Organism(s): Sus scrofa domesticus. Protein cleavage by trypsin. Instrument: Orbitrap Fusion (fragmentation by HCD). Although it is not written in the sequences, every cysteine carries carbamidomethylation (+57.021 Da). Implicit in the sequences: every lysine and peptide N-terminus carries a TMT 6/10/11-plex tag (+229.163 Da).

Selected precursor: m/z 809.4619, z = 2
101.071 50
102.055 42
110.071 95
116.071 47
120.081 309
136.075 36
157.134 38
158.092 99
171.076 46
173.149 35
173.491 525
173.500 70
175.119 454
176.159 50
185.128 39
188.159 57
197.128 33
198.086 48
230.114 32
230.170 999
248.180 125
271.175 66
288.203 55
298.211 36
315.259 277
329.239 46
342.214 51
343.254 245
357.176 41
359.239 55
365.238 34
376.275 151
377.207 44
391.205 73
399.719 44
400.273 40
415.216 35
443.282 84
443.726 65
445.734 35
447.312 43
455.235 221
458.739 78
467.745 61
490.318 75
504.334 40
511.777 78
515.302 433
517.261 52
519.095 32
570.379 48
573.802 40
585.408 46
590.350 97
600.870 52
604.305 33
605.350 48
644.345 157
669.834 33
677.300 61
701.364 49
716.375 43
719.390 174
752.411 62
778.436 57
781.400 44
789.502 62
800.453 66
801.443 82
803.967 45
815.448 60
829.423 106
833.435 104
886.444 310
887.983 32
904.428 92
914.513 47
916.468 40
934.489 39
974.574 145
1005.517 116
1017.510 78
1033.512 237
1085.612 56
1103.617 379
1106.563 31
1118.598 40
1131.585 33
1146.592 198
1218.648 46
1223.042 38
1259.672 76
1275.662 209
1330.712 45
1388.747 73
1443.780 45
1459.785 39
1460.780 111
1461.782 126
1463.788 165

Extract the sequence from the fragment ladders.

The precursor has m/z 809.4619 and charge 2+, which gives a neutral mass of 1616.909 Da.

y series, C-terminal end first, starting from the mass of water plus a proton (19.018):
y1 175.119: +156.101 = R
y2 288.203: +113.084 = L/I
y3 359.239: +71.036 = A
y5 585.408: +226.169 = perhaps L/I + L/I
y7 789.502: +204.094 = a gap consistent with F + G
y9 974.574: +185.072 = a gap consistent with A + N, or G + Q
y10 1103.617: +129.043 = E
y11 1218.648: +115.031 = D
y12 1275.662: +57.014 = G
Intact peptide (MH+) less the final y ion: 342.25 = L/I with the terminal +229.16

b ladder from the N-terminus, baseline proton = 1.007:
b1 343.254: +342.247 = L/I with the terminal +229.16
b2 400.273: +57.019 = G
b3 515.302: +115.029 = D
b4 644.345: +129.043 = E
b5 701.364: +57.019 = G
b6 829.423: +128.059 = Q
b7 886.444: +57.021 = G
b8 1033.512: +147.068 = F
b9 1146.592: +113.080 = L/I
b10 1259.672: +113.080 = L/I
b11 1330.712: +71.040 = A
From the last b ion to the whole peptide (MH+, less water): 269.19 = a gap consistent with L/I + R

Record: peptide IGDEGQGFLIALR, matched; mass 1616.909 Da, calculated. The mass differences alone cannot distinguish L from I.

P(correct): 99%
Peak assignments:
  101.071 Q immonium
  102.055 E immonium
  120.081 F immonium
  157.134 IA-CO internal
  158.092 y1-NH3
  175.119 y1
  185.128 IA internal
  230.170 tag ion
  271.175 y2-NH3
  288.203 y2
  298.211 LIA internal
  315.259 a1
  342.214 y3-NH3
  343.254 b1
  359.239 y3
  400.273 b2
  515.302 b3
  585.408 y5
  644.345 b4
  701.364 b5
  789.502 y7
  800.453 parent-H2O^2+
  829.423 b6
  886.444 b7
  974.574 y9
  1005.517 a8
  1033.512 b8
  1085.612 y10-H2O
  1103.617 y10
  1118.598 a9
  1146.592 b9
  1218.648 y11
  1259.672 b10
  1275.662 y12
  1330.712 b11